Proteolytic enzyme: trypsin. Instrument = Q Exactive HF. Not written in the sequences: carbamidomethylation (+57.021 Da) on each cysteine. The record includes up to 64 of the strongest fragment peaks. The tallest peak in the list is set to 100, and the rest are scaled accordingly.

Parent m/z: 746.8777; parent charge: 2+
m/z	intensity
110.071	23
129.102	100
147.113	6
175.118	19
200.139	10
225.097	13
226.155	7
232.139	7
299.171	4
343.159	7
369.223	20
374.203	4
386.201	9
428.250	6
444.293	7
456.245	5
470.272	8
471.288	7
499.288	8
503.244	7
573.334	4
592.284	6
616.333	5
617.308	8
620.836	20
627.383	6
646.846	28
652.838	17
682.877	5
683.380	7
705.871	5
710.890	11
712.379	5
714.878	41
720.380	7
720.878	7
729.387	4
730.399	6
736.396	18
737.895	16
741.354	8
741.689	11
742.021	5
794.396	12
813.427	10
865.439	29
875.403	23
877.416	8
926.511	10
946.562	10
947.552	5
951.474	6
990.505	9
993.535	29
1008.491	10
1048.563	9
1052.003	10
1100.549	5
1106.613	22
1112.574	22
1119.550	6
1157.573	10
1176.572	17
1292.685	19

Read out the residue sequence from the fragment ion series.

Precursor m/z 746.8777, charge 2+, neutral mass 1491.741 Da.

y series, C-terminal residue first, counted from water plus a proton (19.018):
y1 175.118: +156.100 = R
y3 369.223: +194.105 = tentatively P + P
y4 470.272: +101.049 = T
y5 617.308: +147.036 = M(+15.99)
y6 730.399: +113.091 = L/I
y7 877.416: +147.017 = M(+15.99)
y8 990.505: +113.089 = L/I
y9 1119.550: +129.045 = E
y10 1176.572: +57.022 = G
Mass difference, last y ion to MH+: 316.18 = an unassigned stretch

From the N-terminus, the b series, with one proton (1.007) as its origin:
b ion 374.203: +373.196 = an unassigned stretch
b ion 503.244: +129.041 = E
b ion 616.333: +113.089 = L/I

These singly charged ions give only part of the sequence: [316.18]GELM(+15.99)LM(+15.99)T[194.105]R. Read L as L or I.

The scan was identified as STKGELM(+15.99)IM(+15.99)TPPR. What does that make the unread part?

- STK: calculated 316.175, observed 316.18
- PP: calculated 194.106, observed 194.105
Peptide mass: 1491.743 Da (calculated).

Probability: 0.99
Fragment matches:
175.118	y1
369.223	y3
470.272	y4
617.308	y5
730.399	y6
877.416	y7
990.505	y8
1119.550	y9
1176.572	y10
652.838	y11 2+
374.203	b4
503.244	b5
616.333	b6
712.379	y6-H2O
813.427	y7-CH4SO
926.511	y8-CH4SO
1112.574	y10-CH4SO
620.836	y11-CH4SO 2+
299.171	b3-H2O
714.878	p-CH4SO 2+